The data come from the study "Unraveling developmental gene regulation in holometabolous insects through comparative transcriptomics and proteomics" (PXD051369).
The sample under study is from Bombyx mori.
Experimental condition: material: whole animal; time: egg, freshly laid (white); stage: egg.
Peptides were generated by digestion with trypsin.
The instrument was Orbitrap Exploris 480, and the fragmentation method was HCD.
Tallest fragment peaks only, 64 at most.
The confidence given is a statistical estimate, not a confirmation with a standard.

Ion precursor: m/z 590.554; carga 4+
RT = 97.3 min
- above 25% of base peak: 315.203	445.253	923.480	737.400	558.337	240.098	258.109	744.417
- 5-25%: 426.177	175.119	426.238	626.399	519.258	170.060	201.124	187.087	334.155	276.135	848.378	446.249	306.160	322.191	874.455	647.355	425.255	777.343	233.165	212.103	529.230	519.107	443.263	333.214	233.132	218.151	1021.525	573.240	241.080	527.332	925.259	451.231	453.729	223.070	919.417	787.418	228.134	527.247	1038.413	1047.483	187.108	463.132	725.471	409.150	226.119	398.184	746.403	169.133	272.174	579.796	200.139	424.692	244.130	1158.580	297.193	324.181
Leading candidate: DKFQINLDVQHFSPDEISVK (90%)
Modified residues: none; Cleavages seen: 7 of 19; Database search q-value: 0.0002; Order not fixed by the main ion series: D1-K2, F3-Q4, I5-Q10, P14-I17, S18-K20
Annotation:
- 333.214: y(3) +SVK
- 787.418: y(7)
- 874.455: y(8) +S
- 1021.525: y(9) +F
- 1158.580: y(10) +H
- 579.796: y(10)^2+
- 244.130: b(2) +DK
- 519.258: b(4) +FQ
- 315.203: y(3)-H2O
- 226.119: b(2)-H2O